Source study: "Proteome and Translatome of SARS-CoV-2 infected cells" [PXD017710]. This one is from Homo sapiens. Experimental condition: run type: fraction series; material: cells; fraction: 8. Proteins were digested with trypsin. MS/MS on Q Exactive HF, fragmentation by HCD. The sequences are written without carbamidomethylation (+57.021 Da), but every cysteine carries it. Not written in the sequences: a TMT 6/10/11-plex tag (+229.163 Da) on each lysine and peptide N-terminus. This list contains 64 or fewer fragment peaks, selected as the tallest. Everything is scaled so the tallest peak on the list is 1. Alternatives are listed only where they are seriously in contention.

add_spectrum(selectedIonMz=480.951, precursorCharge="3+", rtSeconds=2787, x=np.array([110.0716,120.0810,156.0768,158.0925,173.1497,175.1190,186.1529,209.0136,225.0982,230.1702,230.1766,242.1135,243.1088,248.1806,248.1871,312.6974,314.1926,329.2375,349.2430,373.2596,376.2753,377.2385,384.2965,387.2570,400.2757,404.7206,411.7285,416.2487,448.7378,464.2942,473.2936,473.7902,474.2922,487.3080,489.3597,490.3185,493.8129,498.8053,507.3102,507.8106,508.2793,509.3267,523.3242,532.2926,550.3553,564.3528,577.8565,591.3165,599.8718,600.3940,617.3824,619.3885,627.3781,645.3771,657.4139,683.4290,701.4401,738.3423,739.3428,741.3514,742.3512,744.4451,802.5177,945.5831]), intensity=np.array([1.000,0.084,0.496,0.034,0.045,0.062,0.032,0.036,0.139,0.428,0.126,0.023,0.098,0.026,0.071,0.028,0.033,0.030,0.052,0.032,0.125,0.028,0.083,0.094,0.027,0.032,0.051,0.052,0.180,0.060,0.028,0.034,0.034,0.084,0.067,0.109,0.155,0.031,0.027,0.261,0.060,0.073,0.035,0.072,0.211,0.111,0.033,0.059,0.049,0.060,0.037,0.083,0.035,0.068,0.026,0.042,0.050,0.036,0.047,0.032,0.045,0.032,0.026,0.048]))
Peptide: WKPGSLASH
Probability: 99%
Modifications: only the fixed ones | Molecular formula: C61[13C]8H107N15[15N]2O16 | Theoretical neutral mass: 1439.8291 Da | Bonds covered: 7 of 8 | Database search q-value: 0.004 | Neutral mass: 1439.831 Da
Peak assignments:
156.0768  y1
243.1088  y2
416.2487  b1
387.2570  b2(2+)
464.2942  b4(2+)
507.8106  b5(2+)
564.3528  b6(2+)
599.8718  b7(2+)
225.0982  y2-18
498.8053  b5-18(2+)
242.1135  internal PGS
110.0716  immonium H
230.1702  tag ion